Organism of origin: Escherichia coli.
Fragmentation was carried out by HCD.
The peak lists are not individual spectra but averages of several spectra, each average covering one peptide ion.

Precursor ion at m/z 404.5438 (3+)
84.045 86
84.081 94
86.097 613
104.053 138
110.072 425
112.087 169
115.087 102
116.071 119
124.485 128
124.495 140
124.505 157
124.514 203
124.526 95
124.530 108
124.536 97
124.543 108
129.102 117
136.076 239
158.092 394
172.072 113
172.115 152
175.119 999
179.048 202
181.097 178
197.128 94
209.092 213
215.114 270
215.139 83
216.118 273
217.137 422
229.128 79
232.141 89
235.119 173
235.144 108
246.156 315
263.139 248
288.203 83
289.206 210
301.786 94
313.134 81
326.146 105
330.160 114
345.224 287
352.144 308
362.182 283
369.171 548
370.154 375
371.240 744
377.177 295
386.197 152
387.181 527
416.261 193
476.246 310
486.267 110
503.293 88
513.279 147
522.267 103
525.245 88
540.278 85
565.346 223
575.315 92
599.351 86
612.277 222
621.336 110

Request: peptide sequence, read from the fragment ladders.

Precursor record: m/z 404.5438 | charge 3+ | neutral mass 1210.610 Da.

The y series is read from the C-terminus and starts from water plus a proton (19.018):
y1 175.119: +156.101 = R
y2 246.156: +71.037 = A
y3 345.224: +99.068 = V
y4 416.261: +71.037 = A
y5 503.293: +87.032 = S
MH+ minus the last y ion: 708.32 = a gap of unknown composition

b-ion series, N-terminus onward, starting at 1.007 (a proton):
b 362.182: +361.175 = a gap of unknown composition
b 525.245: +163.063 = Y
b 612.277: +87.032 = S

Joining the ladders at b 612.277 and y 503.293: 97.05 = P

Sequence with mass gaps: <gap 361.175>YSPSAVAR.

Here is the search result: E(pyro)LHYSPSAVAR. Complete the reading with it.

361.175 = E(pyro)LH (calculated 361.175)
The peptide's calculated mass is 1210.609 Da.

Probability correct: 99%
Matched peaks: a1 = 84.045, immonium L/I = 86.097, immonium H = 110.072, immonium R-NH3 = 112.087, immonium Y = 136.076, y1-NH3 = 158.092, y1 = 175.119, a2 = 197.128, y2-NH3 = 229.128, y2 = 246.156, y3 = 345.224, b3 = 362.182, y4 = 416.261, y5-NH3 = 486.267, y5 = 503.293, b4 = 525.245, b5 = 612.277